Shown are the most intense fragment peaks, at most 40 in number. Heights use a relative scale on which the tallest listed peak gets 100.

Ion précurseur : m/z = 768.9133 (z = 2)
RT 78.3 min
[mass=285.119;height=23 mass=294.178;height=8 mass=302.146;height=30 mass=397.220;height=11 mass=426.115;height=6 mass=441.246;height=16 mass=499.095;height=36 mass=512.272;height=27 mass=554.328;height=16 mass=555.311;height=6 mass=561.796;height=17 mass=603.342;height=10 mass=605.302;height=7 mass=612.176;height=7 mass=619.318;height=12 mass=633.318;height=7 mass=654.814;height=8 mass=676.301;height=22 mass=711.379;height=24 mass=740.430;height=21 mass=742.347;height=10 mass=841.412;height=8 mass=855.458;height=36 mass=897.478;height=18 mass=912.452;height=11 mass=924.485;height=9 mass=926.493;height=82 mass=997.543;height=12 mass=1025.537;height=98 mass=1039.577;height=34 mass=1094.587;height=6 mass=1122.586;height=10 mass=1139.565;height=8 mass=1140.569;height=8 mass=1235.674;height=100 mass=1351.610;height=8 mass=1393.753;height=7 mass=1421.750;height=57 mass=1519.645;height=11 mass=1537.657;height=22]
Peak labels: 302.146: y2 +WP | 897.478: b8 | 1025.537: b9 +Q | 1122.586: b10 +P | 561.796: b10²⁺ | 1235.674: b11 +I | 1421.750: b12 +W | 711.379: b12²⁺ | 397.220: y3-H2O | 997.543: a9 | 1094.587: a10 | 1393.753: a12
Rank 1: IAVFVTHEQPIWP [highly likely]
Modified residues: none
Mass error: -1.0 ppm
Bond coverage: 5 of 12
Protein: Fibulin 1 (LOC116039765, A0A8D0AWV0)
Observed mass: 1535.812 Da
Residues whose order the peaks leave open: I1-E8

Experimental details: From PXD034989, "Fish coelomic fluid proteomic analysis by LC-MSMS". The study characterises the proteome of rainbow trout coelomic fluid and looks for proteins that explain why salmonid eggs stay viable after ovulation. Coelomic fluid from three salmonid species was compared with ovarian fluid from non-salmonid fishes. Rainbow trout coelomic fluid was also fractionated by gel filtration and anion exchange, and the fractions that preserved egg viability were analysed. Proteins were digested with trypsin. Note that the instrument was timsTOF Pro.